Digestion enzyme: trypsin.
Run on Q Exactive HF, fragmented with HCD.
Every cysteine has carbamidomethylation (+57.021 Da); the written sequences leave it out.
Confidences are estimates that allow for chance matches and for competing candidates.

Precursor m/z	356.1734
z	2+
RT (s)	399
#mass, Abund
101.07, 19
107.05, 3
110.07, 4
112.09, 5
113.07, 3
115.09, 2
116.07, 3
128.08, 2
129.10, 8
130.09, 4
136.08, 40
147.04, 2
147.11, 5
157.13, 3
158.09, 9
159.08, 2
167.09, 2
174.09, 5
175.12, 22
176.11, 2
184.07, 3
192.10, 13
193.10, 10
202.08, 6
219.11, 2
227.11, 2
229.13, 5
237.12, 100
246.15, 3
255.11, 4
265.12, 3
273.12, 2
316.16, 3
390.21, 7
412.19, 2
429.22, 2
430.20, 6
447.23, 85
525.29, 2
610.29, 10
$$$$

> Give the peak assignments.
112.09 = imm R-17, 136.08 = imm Y, 158.09 = y1-17, 159.08 = int. SA, 175.12 = y1, 184.07 = int. GGS-18, 202.08 = int. GGS, 229.13 = y2-17, 237.12 = a2, 246.15 = y2, 265.12 = b2, 273.12 = int. GGSA, 316.16 = y3-17, 390.21 = y4, 429.22 = y5-18, 430.20 = y5-17, 447.23 = y5, 610.29 = y6

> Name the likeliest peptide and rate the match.
TYGGSAR (very high)

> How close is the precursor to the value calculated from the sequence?
Calc. m/z 356.1747, error -3.5 ppm.